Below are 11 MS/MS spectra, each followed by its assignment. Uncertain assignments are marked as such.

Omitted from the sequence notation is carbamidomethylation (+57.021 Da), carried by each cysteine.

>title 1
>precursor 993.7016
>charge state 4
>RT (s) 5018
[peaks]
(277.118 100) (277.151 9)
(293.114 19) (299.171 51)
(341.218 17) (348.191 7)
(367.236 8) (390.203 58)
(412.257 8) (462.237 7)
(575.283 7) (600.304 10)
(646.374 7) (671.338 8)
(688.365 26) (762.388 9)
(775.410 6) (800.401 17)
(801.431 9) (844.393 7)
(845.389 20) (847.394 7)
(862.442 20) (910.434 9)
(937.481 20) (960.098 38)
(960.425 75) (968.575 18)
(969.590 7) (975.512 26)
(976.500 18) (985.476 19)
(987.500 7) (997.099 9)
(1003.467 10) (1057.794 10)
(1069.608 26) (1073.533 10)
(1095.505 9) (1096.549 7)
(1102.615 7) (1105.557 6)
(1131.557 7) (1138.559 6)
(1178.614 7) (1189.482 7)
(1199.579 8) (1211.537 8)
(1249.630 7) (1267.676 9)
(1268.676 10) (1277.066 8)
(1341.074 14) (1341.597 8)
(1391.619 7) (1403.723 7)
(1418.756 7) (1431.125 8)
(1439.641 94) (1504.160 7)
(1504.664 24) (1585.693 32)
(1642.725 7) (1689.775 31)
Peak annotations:
mz,ion
646.374,y5
775.410,y6 +E
862.442,y7 +S
1689.775,y14
845.389,y14++
1211.537,y19++
1439.641,y23++
960.098,y23+++
1504.160,y24++ +E
1585.693,y25++ +Y
277.118,b2 +FE
390.203,b3 +I
688.365,b6 +INA
1431.125,y23-NH3++
600.304,b5-NH3
671.338,b6-NH3
293.114,internal-YE
299.171,internal-INA
341.218,internal-IIN
348.191,internal-AIY
412.257,internal-IINA
462.237,internal-NAIY
960.425,y23+++ M+1
1504.664,y24++ M+1
Match: FEIINAIYEPTEEECEWKPDEEDEISEELKEK selected as M+1 (prob. 0.90)
Calculated mass: 3969.7878 Da
Protein: Nucleosome assembly protein 1-like 1 (NAP1L1, P55209)
Observed mass: 3970.777 Da (M+1 peak)

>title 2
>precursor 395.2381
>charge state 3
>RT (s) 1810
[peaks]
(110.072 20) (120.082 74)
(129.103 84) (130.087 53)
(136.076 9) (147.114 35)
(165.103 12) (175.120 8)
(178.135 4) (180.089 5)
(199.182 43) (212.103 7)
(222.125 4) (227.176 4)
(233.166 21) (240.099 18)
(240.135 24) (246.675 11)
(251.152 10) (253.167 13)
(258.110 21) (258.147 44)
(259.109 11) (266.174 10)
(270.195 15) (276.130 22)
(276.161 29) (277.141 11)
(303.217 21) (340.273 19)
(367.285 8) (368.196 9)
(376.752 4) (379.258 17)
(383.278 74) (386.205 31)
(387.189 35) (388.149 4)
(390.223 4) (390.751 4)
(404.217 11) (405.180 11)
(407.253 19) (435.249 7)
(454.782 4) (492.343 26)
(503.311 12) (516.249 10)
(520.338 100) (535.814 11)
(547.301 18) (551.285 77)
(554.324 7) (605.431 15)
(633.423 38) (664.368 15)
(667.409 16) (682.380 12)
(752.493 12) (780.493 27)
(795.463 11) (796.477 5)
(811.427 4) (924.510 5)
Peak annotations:
mz,ion
147.114,y1 +K
404.217,y3 +QE
551.285,y4 +F
664.368,y5 +L
535.814,y8++ +IRH
227.176,b2 +LI
383.278,b3 +R
520.338,b4 +H
633.423,b5 +L
780.493,b6 +F
390.751,b6++
454.782,b7++ +Q
129.103,y1-H2O
130.087,y1-NH3
258.147,y2-H2O
386.205,y3-H2O
387.189,y3-NH3
503.311,b4-NH3
199.182,a2
492.343,a4
605.431,a5
752.493,a6
240.099,internal-QE-H2O
251.152,internal-HL
258.110,internal-QE
270.195,internal-IR
405.180,internal-FQE
407.253,internal-IRH
554.324,internal-RHLF
110.072,imm(H)
120.082,imm(F)
Match: LIRHLFQEK (prob. 0.99)
Calculated mass: 1182.6873 Da
Protein: Acetylcholine receptor subunit delta (CHRND, Q07001)
Observed mass: 1182.692 Da

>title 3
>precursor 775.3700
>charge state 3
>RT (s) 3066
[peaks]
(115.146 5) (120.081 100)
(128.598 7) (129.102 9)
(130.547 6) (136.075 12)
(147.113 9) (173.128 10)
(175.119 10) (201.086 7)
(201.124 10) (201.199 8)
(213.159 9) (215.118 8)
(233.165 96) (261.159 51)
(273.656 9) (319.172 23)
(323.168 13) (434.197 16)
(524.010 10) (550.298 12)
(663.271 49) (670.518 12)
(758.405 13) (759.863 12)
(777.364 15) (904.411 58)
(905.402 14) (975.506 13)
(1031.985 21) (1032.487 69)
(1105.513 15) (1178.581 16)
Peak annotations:
mz,ion
175.119,y1 +R
319.172,y3 +GS
434.197,y4 +D
663.271,y6 +ND
904.411,y8 +QI
1032.487,y9 +Q
1031.985,y18++
1105.513,y19++ +F
261.159,b2 +IF
1178.581,b10
233.165,a2
120.081,imm(F)
Match: IFFSDIHFGNIQQINDDGSR selected as M+1 (prob. 0.85); or anything else (prob. 0.15)
Calculated mass: 2322.1029 Da
Protein: Prolow-density lipoprotein receptor-related protein 1 (LRP1, Q07954)
Observed mass: 2323.088 Da (M+1 peak)

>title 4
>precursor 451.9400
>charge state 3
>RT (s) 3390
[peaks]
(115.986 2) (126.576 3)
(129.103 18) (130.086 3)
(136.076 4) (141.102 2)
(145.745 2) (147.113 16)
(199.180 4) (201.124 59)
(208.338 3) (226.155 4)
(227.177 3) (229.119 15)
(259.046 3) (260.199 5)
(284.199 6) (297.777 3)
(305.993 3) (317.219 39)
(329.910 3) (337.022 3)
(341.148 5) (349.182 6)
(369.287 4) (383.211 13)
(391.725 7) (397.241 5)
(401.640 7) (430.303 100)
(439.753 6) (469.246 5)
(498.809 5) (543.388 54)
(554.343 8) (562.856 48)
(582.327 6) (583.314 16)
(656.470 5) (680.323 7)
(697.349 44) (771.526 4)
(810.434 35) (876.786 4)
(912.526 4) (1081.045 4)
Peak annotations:
mz,ion
147.113,y1 +K
260.199,y2 +L
317.219,y3 +G
430.303,y4 +L
543.388,y5 +L
656.470,y6 +L
498.809,y9++ +PEN
562.856,y10++ +K
229.119,b2 +DI
583.314,b5 +KPE
697.349,b6 +N
349.182,b6++
810.434,b7 +L
129.103,y1-H2O
130.086,y1-NH3
554.343,y10-NH3++
680.323,b6-NH3
201.124,a2
199.180,internal-LL-CO
226.155,internal-KP
227.177,internal-LL
284.199,internal-LLG
341.148,internal-PEN
Match: DIKPENLLLGLK selected as M+1 (prob. 0.90)
Calculated mass: 1351.8075 Da
Protein: Aurora kinase B (AURKB, Q96GD4)
Observed mass: 1352.798 Da (M+1 peak)

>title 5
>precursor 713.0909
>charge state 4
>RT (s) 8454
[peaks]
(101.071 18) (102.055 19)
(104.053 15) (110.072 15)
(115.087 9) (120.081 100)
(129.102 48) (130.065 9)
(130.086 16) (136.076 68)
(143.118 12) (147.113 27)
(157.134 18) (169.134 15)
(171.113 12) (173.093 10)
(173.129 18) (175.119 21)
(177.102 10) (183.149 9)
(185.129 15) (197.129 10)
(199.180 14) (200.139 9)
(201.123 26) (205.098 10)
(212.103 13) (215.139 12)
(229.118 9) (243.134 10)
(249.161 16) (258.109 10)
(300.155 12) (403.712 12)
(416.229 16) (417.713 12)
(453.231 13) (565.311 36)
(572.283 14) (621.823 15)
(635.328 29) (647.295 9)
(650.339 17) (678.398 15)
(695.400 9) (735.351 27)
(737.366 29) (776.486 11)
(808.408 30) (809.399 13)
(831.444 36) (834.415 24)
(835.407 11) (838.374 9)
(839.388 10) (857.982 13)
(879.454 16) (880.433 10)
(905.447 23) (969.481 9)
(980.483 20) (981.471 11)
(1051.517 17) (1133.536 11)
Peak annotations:
mz,ion
147.113,y1 +K
650.339,y6
737.366,y7 +S
808.408,y8 +A
879.454,y9 +A
980.483,y10 +T
1051.517,y11 +A
300.155,b2 +(ac)-EK
835.407,b6
129.102,y1-H2O
130.086,y1-NH3
647.295,y13-H2O++
101.071,imm(Q)
102.055,imm(E)
104.053,imm(M)
120.081,imm(F)
136.076,imm(Y)
Match: (ac)-EKLCYVALDFEQEMATAASSSSLEK (prob. 0.90)
Calculated mass: 2848.3147 Da
Observed mass: 2848.334 Da

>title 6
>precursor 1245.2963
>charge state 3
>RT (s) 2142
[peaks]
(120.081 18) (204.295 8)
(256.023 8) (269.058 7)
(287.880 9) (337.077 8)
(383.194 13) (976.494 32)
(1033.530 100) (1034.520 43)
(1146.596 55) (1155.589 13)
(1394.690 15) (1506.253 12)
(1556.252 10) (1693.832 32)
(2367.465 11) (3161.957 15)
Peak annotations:
mz,ion
976.494,y9
1033.530,y10 +G
1146.596,y11 +I
120.081,imm(F)
Match: LAFYDLQEADLDKEFQLPTTTFIGGSENTLSLR selected as M+1 (prob. 0.60); or anything else (prob. 0.40)
Observed mass: 3732.867 Da (M+1 peak)

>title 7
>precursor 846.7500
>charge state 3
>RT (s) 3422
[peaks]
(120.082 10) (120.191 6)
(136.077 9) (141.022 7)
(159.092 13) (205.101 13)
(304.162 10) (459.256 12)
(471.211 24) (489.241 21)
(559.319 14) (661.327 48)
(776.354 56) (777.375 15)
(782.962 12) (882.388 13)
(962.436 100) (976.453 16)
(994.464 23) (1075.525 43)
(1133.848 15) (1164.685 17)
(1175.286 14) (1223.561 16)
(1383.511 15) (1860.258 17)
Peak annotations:
mz,ion
304.162,y2 +ER
489.241,y4 +GQ
661.327,y6 +TA
776.354,y7 +D
962.436,y8 +W
1075.525,y9 +L
994.464,b8
976.453,b8-H2O
205.101,a2
136.077,imm(Y)
159.092,imm(W)
Match: TMYLEDQIVQLQLWDTAGQER selected as M+1 (prob. 0.75); or TMYLEDQIVQ(deam)LQLWDTAGQER (prob. 0.10); or anything else (prob. 0.15)
The extra dalton could be deamidation or an isotope peak.
Protein: Ras-related protein Rab-41 (RAB41, Q5JT25)
Observed mass: 2537.228 Da (M+1 peak)

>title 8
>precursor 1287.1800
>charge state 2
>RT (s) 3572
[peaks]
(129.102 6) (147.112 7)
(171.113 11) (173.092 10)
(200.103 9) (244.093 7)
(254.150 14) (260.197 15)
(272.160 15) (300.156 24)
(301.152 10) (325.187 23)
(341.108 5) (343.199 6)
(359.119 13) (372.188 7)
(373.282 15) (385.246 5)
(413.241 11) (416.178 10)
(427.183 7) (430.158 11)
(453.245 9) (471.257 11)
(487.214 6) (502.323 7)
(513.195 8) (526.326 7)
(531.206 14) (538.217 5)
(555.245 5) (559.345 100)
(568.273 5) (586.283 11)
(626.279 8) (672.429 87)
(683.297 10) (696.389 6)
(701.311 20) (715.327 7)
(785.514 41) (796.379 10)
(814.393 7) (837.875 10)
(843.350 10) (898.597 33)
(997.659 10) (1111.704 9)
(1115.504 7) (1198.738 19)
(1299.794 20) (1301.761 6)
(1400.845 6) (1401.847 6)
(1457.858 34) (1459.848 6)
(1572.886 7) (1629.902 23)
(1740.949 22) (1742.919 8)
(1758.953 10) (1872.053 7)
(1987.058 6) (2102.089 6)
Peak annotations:
mz,ion
147.112,y1 +K
260.197,y2 +L
373.282,y3 +L
502.323,y4 +E
559.345,y5 +G
672.429,y6 +I
785.514,y7 +I
898.597,y8 +L
997.659,y9 +V
1111.704,y10 +N
1198.738,y11 +S
1299.794,y12 +T
1400.845,y13 +T
1457.858,y14 +G
1572.886,y15 +D
1629.902,y16 +G
129.102,y1-H2O
171.113,internal-IG
173.092,internal-AT
200.103,internal-AQ
244.093,internal-QD
300.156,internal-IGE
301.152,internal-TAQ
359.119,internal-QDD
372.188,internal-ATAQ
413.241,internal-IIGE
416.178,internal-TAQD
430.158,internal-AQDD
1401.847,y13 M+1
Match: (carb)-VATAQDDVTGDGTTSNVLIIGELLK (prob. 0.99)
Calculated mass: 2572.3232 Da
Protein: T-complex protein 1 subunit zeta-2 (CCT6B, Q92526)
Observed mass: 2572.345 Da

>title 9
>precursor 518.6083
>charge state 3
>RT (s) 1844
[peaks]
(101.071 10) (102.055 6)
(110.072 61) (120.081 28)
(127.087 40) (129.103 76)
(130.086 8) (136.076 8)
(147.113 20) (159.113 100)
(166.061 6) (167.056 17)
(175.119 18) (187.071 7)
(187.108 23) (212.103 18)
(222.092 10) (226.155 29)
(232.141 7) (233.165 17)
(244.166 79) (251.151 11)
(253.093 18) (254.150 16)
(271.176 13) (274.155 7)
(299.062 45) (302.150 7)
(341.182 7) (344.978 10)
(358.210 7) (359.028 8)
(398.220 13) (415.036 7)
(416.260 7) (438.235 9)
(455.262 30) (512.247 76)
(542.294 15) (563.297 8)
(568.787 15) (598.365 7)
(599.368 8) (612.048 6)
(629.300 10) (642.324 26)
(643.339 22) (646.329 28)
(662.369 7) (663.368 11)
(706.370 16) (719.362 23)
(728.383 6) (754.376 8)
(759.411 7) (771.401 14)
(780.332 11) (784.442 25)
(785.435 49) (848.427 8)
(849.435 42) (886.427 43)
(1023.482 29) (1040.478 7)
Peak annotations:
mz,ion
147.113,y1 +K
244.166,y2 +P
358.210,y3 +N
455.262,y4 +P
542.294,y5 +S
643.339,y6 +T
771.401,y7 +Q
886.427,y8 +D
1023.482,y9 +H
512.247,y9++
568.787,y10++ +I
642.324,y11++ +F
706.370,y12++ +K
271.176,b2 +(carb)-VK
129.103,y1-H2O
130.086,y1-NH3
226.155,y2-H2O
341.182,y3-NH3
438.235,y4-NH3
754.376,y7-NH3
254.150,b2-NH3
127.087,b2-H2O++
212.103,internal-PN
251.151,internal-IH
253.093,internal-HD
398.220,internal-FIH
101.071,imm(Q)
110.072,imm(H)
120.081,imm(F)
Match: (carb)-VKFIHDQTSPNPK (prob. 0.99)
Calculated mass: 1552.7998 Da
Protein: Tricarboxylate transport protein, mitochondrial (SLC25A1, P53007)
Observed mass: 1552.803 Da

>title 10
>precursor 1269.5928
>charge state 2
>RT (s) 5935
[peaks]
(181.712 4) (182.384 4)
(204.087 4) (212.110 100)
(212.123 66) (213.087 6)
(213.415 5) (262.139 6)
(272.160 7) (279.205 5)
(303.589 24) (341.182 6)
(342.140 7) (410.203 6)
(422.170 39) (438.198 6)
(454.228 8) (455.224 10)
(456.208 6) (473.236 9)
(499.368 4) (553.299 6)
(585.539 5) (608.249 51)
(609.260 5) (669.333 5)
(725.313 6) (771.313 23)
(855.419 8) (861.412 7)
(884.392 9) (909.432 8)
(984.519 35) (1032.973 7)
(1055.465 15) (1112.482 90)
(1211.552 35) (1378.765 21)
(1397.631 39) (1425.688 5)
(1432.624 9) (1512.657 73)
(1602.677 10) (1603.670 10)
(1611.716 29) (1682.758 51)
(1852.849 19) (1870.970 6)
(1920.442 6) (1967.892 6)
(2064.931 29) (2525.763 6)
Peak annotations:
mz,ion
262.139,y2 +DK
422.170,y3 +C
608.249,y4 +W
771.313,y5 +Y
884.392,y6 +L
1055.465,y8 +GN
1112.482,y9 +G
1211.552,y10 +V
1397.631,y11 +W
1512.657,y12 +D
1611.716,y13 +V
1682.758,y14 +A
1852.849,y16 +GL
1967.892,y17 +D
2064.931,y18 +P
1032.973,y18++
272.160,b3 +TGL
473.236,b5 +SN
855.419,b9
1425.688,b14
341.182,b4-H2O
455.224,b5-H2O
456.208,b5-NH3
725.313,b8-NH3
909.432,b10-NH3
213.087,internal-PD
454.228,internal-PDGLA
553.299,internal-PDGLAV
Match: TGLSNPDGLAVDWVGGNLYWCDK selected as M+1 (prob. 0.90)
Calculated mass: 2536.1693 Da
Protein: Prolow-density lipoprotein receptor-related protein 1 (LRP1, Q07954)
Observed mass: 2537.171 Da (M+1 peak)

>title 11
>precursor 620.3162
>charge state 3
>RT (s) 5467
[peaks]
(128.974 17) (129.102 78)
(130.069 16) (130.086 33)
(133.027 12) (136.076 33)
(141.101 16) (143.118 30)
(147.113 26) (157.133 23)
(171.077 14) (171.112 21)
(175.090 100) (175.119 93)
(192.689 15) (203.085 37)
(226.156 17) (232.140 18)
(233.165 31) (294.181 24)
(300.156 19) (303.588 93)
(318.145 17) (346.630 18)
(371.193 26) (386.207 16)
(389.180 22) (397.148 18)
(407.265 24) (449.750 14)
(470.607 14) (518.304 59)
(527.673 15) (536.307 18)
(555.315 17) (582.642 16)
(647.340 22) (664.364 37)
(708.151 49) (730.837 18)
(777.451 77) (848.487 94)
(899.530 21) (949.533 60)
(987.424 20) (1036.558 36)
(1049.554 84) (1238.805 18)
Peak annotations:
mz,ion
147.113,y1 +K
294.181,y2 +F
407.265,y3 +L
536.307,y4 +E
664.364,y5 +Q
777.451,y6 +I
848.487,y7 +A
949.533,y8 +T
1036.558,y9 +S
203.085,b2 +MA
129.102,y1-H2O
130.086,y1-NH3
647.340,y5-NH3
175.090,a2
143.118,internal-IG-CO
171.112,internal-IG
371.193,internal-IQE
Match: MASTFIGNSTAIQELFK selected as M+1 (prob. 0.80); or MASTFIGN(deam)STAIQELFK (prob. 0.10)
The extra dalton could be deamidation or an isotope peak.
Protein: Tubulin beta-6 chain (TUBB6, Q9BUF5)
Observed mass: 1857.927 Da (M+1 peak)

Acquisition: The sample under study is from Homo sapiens. The peptides come from proteins digested with trypsin. Spectra were acquired by HCD fragmentation.